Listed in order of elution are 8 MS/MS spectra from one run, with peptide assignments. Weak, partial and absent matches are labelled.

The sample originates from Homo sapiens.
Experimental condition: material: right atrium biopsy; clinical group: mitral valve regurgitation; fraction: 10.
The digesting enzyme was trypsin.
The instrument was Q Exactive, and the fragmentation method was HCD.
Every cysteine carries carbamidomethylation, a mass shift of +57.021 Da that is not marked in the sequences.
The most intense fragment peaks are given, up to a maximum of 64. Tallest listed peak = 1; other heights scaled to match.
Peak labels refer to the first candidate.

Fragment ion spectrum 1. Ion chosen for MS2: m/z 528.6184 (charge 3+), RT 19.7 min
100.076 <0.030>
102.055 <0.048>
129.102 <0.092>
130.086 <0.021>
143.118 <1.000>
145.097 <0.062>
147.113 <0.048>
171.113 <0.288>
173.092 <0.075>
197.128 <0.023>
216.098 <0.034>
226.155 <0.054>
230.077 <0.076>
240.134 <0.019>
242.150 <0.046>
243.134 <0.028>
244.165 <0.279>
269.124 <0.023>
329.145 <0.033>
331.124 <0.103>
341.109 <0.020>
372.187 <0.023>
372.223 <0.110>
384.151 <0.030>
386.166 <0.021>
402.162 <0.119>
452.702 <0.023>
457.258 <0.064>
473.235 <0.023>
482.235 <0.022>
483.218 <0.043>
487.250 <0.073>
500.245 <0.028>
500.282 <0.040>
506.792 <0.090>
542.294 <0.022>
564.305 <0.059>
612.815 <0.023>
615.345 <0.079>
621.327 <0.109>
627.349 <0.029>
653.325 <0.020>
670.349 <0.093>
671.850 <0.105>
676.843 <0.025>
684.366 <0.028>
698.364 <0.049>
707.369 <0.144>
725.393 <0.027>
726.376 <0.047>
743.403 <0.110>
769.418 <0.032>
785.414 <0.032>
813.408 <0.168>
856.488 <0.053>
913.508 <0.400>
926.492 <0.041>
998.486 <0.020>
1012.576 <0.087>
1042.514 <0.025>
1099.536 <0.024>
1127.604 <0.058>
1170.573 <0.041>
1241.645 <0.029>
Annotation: y1 (147.113), y2 (244.165), y4 (372.223), y5 (487.250), y6 (615.345), y7 (743.403), y8 (856.488), y9 (913.508), y9++ (457.258), y10 (1012.576), y10++ (506.792), y11 (1127.604), y11++ (564.305), y12 (1241.645), y12++ (621.327), y13++ (671.850), y14++ (707.369), b2 (171.113), b3 (242.150), y1-H2O (129.102), y1-NH3 (130.086), y2-H2O (226.155), y7-H2O (725.393), y7-NH3 (726.376), y12-NH3++ (612.815), y14-H2O++ (698.364), b7-H2O (653.325), a2 (143.118), int. AT-CO (145.097), int. AT (173.092), int. TN (216.098), int. ND (230.077), int. NDV (329.145), int. TND (331.124), int. QKD (372.187), int. NDVG (386.166), int. ATND (402.162)
Sequence: GIATNDVGIQKDGAPK, probability 99%
Source protein: Electron transfer flavoprotein-ubiquinone oxidoreductase, mitochondrial (ETFDH, Q16134)
Precursor neutral mass: 1582.833 Da
Residues whose order the peaks leave open: G1-I2, G13-A14

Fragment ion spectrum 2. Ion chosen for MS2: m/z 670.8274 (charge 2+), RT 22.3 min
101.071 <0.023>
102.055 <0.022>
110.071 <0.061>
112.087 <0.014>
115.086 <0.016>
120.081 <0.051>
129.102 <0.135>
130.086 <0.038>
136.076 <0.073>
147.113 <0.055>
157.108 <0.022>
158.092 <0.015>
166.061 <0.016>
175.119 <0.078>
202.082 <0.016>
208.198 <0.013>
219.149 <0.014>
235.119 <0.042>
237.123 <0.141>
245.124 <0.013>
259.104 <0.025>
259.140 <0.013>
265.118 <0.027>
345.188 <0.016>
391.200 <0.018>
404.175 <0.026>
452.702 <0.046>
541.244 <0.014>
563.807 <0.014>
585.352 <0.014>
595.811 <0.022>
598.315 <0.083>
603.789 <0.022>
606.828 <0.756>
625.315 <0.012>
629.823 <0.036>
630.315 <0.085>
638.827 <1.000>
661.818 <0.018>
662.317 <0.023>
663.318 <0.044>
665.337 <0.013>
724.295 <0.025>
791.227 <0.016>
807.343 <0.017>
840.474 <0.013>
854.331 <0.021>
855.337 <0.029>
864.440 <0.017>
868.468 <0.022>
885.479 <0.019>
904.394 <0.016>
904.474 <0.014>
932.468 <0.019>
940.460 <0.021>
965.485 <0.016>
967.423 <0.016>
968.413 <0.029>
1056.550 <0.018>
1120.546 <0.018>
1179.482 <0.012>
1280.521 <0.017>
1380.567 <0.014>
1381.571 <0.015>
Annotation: y1 (175.119), b5 (585.352), b8 (932.468), y1-H2O (157.108), y1-NH3 (158.092), y2-NH3 (245.124), y3-CH4SO (345.188), y10-CH4SO (1120.546), b8-CH4SO (868.468), a8 (904.474), p-CH4SO++ (638.827), p-H2O++ (661.818), p-NH3++ (662.317), E immonium (102.055), R-NH3 immonium (112.087)
Sequence: RMALLM(+15.99)AEM(+15.99)SR, probability 90%
Source protein: Vinculin (VCL, P18206)
Precursor neutral mass: 1339.640 Da
Residues whose order the peaks leave open: R1-L5, M6-E8, M9-S10

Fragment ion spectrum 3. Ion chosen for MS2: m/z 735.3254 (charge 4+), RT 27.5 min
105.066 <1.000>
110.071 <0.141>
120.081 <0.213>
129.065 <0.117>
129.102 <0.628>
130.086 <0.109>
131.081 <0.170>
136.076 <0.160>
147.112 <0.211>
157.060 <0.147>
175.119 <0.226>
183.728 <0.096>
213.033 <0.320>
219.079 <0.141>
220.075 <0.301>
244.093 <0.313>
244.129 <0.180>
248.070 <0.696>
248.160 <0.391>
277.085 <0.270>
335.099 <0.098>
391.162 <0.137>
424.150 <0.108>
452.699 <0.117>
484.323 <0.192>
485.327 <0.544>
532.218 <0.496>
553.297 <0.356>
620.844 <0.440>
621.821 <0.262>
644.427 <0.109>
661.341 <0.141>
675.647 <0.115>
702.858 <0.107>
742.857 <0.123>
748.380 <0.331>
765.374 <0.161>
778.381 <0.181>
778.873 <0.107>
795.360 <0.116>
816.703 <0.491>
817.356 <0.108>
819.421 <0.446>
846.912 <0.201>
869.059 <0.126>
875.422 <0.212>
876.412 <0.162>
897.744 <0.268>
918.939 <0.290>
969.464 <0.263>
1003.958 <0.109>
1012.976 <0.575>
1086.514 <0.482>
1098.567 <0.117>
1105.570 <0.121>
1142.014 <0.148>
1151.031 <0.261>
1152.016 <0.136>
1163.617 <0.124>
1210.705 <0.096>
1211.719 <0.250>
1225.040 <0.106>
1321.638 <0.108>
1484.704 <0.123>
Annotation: y1 (147.112), y2 (248.160), y6 (661.341), y7 (748.380), y8 (819.421), y11 (1105.570), y11++ (553.297), y13 (1321.638), y14 (1484.704), y14++ (742.857), y15++ (778.381), y16++ (846.912), y17++ (875.422), y18++ (918.939), y19++ (969.464), y20++ (1012.976), y20+++ (675.647), y21++ (1086.514), y22++ (1151.031), y23+++ (816.703), y26+++ (897.744), b2 (248.070), b3 (335.099), y1-H2O (129.102), y1-NH3 (130.086), y20-H2O++ (1003.958), y22-H2O++ (1142.014), a2 (220.075), int. SGV (244.129), int. M(+15.99)E (277.085), int. SGVM(+15.99) (391.162), int. M(+15.99)EF (424.150), H immonium (110.071), F immonium (120.081), Y immonium (136.076)
Sequence: SCSGVM(+15.99)EFSTSGHAYTDTGKASGNLETK, probability 99%
Source protein: Isoform 2 of Non-selective voltage-gated ion channel VDAC3 (VDAC3, Q9Y277-2)
Precursor neutral mass: 2937.272 Da
Residues whose order the peaks leave open: S1-C2, G4-V5, T16-D17, T18-K20, G23-E26

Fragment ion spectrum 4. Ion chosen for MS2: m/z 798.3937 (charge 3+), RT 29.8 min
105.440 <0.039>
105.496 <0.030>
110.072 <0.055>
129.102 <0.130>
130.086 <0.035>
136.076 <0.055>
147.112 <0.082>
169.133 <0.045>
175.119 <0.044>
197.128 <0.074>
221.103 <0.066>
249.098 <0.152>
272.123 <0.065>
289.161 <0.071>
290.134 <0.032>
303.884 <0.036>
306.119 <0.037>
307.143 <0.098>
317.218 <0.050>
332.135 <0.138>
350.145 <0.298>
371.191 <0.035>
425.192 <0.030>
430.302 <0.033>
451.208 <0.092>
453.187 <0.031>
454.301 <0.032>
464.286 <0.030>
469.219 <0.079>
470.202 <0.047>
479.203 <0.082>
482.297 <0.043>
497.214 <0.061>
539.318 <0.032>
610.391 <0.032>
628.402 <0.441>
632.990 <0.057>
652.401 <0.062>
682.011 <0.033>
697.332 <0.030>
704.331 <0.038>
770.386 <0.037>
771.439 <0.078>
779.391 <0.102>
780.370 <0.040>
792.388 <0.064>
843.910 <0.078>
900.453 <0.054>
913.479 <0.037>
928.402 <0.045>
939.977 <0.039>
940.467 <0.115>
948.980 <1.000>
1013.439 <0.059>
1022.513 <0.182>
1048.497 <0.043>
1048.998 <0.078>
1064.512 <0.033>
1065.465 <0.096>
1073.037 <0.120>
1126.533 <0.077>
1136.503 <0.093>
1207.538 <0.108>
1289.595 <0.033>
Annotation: y1 (175.119), y2 (289.161), y7 (913.479), y12++ (779.391), y13++ (843.910), y14++ (900.453), y15++ (948.980), y16++ (1022.513), y16+++ (682.011), y17++ (1073.037), b2 (249.098), b3 (350.145), b4 (497.214), y12-H2O++ (770.386), y15-H2O++ (939.977), y15-NH3++ (940.467), b3-H2O (332.135), b4-H2O (479.203), b13-H2O++ (780.370), a2 (221.103), a4 (469.219), p-H2O+++ (792.388), H immonium (110.072), Y immonium (136.076)
Sequence: (-17.03)-QHTFPLESYKHEPERLENR, probability 99%
Source protein: 5'-AMP-activated protein kinase subunit gamma-2 (PRKAG2, Q9UGJ0)
Precursor neutral mass: 2392.159 Da
Residues whose order the peaks leave open: Q1-H2, S8-E12, P13-E17

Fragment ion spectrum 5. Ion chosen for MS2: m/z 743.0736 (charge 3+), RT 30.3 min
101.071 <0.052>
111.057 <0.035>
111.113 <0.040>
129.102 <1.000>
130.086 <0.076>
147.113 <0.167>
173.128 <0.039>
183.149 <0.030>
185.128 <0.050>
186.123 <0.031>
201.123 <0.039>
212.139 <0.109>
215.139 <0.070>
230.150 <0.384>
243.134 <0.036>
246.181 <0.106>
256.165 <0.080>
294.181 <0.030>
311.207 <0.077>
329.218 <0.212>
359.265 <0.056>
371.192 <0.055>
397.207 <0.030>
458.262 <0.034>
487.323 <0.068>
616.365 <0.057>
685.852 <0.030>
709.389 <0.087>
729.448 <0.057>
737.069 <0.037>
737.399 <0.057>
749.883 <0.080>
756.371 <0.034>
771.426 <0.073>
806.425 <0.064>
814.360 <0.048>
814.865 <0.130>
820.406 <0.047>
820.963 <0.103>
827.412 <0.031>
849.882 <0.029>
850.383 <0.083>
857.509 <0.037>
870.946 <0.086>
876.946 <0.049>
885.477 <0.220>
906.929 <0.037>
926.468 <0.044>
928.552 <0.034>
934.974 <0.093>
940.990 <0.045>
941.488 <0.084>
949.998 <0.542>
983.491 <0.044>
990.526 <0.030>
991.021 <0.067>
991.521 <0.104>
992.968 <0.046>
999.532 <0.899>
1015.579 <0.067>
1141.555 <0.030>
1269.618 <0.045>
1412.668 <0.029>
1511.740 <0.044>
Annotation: y1 (147.113), y2 (246.181), y3 (359.265), y4 (487.323), y5 (616.365), y6 (729.448), y7 (857.509), y8 (928.552), y9 (1015.579), y13++ (771.426), y14++ (820.963), y15++ (885.477), y16++ (949.998), y17++ (999.532), y18+++ (709.389), b2 (230.150), b3 (329.218), b4 (458.262), b12++ (685.852), b13++ (749.883), b14++ (806.425), b15++ (870.946), b16++ (934.974), b17++ (991.521), y1-H2O (129.102), y1-NH3 (130.086), y16-H2O++ (940.990), y16-NH3++ (941.488), y17-H2O++ (990.526), y17-NH3++ (991.021), b2-H2O (212.139), b3-H2O (311.207), b16-NH3++ (926.468), p-H2O+++ (737.069), p-NH3+++ (737.399), int. LE-CO (215.139), int. LE (243.134), int. QLE (371.192), Q immonium (101.071)
Sequence: TKVEEVNRQQSAQLEQLVK, probability 99%
Source protein: FYVE and coiled-coil domain-containing protein 1 (FYCO1, Q9BQS8)
Precursor neutral mass: 2226.199 Da
Residues whose order the peaks leave open: N7-Q10

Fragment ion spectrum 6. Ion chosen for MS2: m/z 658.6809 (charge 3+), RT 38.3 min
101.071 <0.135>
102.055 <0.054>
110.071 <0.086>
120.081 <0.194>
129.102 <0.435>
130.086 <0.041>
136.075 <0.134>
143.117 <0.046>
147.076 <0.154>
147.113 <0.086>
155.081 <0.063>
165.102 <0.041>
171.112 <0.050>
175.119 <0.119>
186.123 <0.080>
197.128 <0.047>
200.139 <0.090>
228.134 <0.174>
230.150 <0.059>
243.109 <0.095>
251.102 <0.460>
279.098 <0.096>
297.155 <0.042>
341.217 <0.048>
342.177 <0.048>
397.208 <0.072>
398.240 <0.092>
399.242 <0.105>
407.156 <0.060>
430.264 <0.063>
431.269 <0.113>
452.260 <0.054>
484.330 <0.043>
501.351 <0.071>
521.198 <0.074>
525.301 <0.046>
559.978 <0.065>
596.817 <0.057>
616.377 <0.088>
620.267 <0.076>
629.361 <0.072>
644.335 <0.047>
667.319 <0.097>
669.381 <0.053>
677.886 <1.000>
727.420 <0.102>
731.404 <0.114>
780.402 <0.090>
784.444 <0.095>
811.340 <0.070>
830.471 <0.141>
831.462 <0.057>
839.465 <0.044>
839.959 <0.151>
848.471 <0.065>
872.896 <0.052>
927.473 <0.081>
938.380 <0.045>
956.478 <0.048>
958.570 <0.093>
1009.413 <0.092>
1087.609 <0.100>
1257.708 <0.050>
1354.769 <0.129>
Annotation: y1 (175.119), y4 (501.351), y5 (616.377), y6 (731.404), y7 (830.471), y8 (958.570), y9 (1087.609), y11 (1257.708), y11++ (629.361), y12 (1354.769), y12++ (677.886), y13++ (727.420), y14++ (784.444), y15++ (848.471), b2 (279.098), b3 (407.156), b4 (521.198), b5 (620.267), y12-NH3++ (669.381), y15-H2O++ (839.465), y15-NH3++ (839.959), a2 (251.102), int. GI-CO (143.117), int. PG (155.081), int. GI (171.112), int. VP (197.128), int. QN (243.109), int. QNV (342.177), int. PGIE (397.208), int. PGIEK (525.301), Q immonium (101.071), E immonium (102.055), Y immonium (136.075)
Sequence: DYQNVPGIEKVDDVVKR, probability 99%
Source protein: Small ribosomal subunit protein uS15m (MRPS15, P82914)
Precursor neutral mass: 1973.021 Da
Residues whose order the peaks leave open: D1-Y2, G7-I8, V14-K16

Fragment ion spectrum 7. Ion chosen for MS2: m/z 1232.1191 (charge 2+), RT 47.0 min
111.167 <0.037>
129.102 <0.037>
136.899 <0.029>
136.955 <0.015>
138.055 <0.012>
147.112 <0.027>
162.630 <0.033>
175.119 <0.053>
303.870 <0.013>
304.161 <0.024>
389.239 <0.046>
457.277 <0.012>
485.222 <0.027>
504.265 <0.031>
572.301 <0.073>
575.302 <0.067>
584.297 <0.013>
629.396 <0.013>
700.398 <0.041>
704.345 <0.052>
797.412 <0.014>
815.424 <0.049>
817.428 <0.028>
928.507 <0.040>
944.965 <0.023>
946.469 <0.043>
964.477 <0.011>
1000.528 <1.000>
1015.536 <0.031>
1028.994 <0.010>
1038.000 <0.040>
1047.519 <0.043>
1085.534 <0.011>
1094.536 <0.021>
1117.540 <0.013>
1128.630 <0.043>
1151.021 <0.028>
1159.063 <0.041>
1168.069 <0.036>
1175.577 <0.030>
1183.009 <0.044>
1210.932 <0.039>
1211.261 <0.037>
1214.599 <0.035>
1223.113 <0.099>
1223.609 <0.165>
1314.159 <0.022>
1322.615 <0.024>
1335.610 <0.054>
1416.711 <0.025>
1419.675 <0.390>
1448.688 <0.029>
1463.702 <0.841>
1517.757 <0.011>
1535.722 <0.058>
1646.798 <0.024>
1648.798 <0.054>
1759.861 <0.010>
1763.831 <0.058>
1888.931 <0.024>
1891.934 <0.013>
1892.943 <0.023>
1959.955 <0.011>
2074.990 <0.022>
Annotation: no assignments
Sequence: no peptide assigned
Precursor neutral mass: 2462.224 Da

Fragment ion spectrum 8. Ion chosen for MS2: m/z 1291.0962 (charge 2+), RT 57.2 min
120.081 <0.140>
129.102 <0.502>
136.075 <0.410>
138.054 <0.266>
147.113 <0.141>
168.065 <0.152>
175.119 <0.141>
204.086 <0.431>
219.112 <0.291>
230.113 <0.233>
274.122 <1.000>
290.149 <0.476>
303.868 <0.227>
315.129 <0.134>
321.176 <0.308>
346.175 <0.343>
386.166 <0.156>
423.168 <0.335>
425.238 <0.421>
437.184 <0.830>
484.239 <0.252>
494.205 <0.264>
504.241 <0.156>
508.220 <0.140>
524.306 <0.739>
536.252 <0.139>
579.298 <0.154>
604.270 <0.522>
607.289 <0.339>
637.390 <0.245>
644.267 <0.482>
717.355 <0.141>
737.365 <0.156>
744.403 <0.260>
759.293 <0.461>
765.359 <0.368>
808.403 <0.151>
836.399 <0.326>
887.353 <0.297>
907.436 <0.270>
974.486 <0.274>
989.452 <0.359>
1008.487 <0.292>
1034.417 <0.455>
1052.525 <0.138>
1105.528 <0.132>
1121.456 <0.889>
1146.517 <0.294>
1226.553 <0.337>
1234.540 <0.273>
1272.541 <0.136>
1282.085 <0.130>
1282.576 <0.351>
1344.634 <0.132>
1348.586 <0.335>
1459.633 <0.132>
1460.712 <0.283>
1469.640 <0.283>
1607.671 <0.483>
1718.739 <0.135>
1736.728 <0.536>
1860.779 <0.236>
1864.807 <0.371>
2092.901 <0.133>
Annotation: y1 (147.113), y3 (321.176), y4 (484.239), y5 (644.267), y6 (759.293), y7 (887.353), y8 (1034.417), y9 (1121.456), y10 (1234.540), y11 (1348.586), y13 (1607.671), y14 (1736.728), y15 (1864.807), y16++ (989.452), y17 (2092.901), y20++ (1146.517), b2 (219.112), b3 (290.149), b7 (604.270), b8 (717.355), b10 (974.486), b11 (1105.528), b14 (1460.712), y1-H2O (129.102), y12-NH3 (1459.633), b15-H2O++ (765.359), p-H2O++ (1282.085), p-NH3++ (1282.576), int. AGAD (315.129), F immonium (120.081), Y immonium (136.075)
Sequence: AFAAGADIKEMQNLSFQDCYSSK, probability 90%
Source protein: Enoyl-CoA hydratase, mitochondrial (ECHS1, P30084)
Precursor neutral mass: 2580.178 Da
Residues whose order the peaks leave open: A1-F2, A4-A6